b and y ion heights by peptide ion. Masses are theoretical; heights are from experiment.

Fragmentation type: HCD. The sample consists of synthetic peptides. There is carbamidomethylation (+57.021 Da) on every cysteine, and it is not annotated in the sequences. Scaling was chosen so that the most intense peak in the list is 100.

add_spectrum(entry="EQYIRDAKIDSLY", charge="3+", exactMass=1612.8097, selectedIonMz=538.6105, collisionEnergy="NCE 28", mz=np.array([182.081,258.108,295.165,421.172,540.788,559.304,597.330,616.817,660.333,678.862,690.357,716.875,742.891,876.421]), intensity=np.array([100,8,4,1,6,3,4,3,6,24,3,4,1,7]), ann=["y1+","b2+","y2+","b3+","y9++","b9++","y10++","b10++","b11++","y11++","b5+","b12++","y12++","b7+"])

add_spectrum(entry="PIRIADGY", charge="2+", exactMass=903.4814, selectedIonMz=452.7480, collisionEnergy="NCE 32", mz=np.array([182.081,211.144,239.103,240.668,276.187,333.700,354.130,362.211,367.245,480.329,551.366,666.393,694.352,723.415,807.436]), intensity=np.array([100,6,39,4,8,24,4,10,35,12,25,86,55,88,61]), ann=["y1+","b2+","y2+","b4++","b5++","b6++","y3+","b7++","b3+","b4+","b5+","b6+","y6+","b7+","y7+"])

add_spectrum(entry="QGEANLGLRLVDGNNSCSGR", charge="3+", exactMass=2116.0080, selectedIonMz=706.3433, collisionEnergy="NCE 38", mz=np.array([175.119,186.087,232.140,315.130,319.172,479.203,566.235,667.815,680.278,724.357,752.868,794.321,809.410,851.342,866.431,901.950,966.369,994.982,1065.438,1178.522]), intensity=np.array([18,19,7,15,12,16,25,9,13,10,68,5,33,100,36,33,34,21,16,13]), ann=["y1+","b2+","y2+","b3+","y3+","y4+","y5+","y12++","y6+","y13++","y14++","y7+","y15++","y8+","y16++","y17++","y9+","y19++","y10+","y11+"])

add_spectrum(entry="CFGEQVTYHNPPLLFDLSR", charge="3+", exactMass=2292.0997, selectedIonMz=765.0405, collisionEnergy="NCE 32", mz=np.array([175.119,308.106,365.128,375.235,480.779,490.262,494.170,529.306,618.759,637.330,654.857,736.388,750.414,786.912,836.446,863.499,900.476,960.551,964.997,993.508,1057.604,1067.042,1171.647,1308.706,1471.769]), intensity=np.array([14,22,14,17,8,6,6,39,6,17,11,6,11,6,8,8,6,25,8,33,100,6,31,8,6]), ann=["y1+","b2+","b3+","y3+","y8++","y4+","b4+","y9++","b10++","y5+","y11++","y12++","y6+","y13++","y14++","y7+","y15++","y8+","y16++","y17++","y9+","y18++","y10+","y11+","y12+"])

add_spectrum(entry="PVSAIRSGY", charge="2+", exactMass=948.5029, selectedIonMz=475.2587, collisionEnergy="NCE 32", mz=np.array([182.081,197.128,284.160,482.236,595.320,666.357,753.389,852.457]), intensity=np.array([3,13,3,3,5,9,100,29]), ann=["y1+","b2+","b3+","y4+","y5+","y6+","y7+","y8+"])